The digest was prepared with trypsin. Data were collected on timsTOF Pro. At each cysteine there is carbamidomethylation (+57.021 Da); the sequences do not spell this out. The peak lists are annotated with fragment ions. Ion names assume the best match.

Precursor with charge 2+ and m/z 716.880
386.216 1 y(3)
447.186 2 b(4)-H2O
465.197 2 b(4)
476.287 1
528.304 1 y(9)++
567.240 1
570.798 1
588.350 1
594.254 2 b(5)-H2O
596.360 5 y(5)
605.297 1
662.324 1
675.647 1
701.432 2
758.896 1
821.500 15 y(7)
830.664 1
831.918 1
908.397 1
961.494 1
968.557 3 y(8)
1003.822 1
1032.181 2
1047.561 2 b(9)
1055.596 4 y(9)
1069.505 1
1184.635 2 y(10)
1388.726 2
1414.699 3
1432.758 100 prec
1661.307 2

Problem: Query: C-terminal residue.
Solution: Arginine, R.

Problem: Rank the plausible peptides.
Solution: TFESFPKPLPNR
Match probability: 0.99
Alternative assignments: none in contention

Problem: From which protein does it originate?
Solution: Dihydrofolate reductase (SAMN05444388_101473, A0A1M6QVM8), residues 46 to 57 (not unique: other genes encoding it, 1).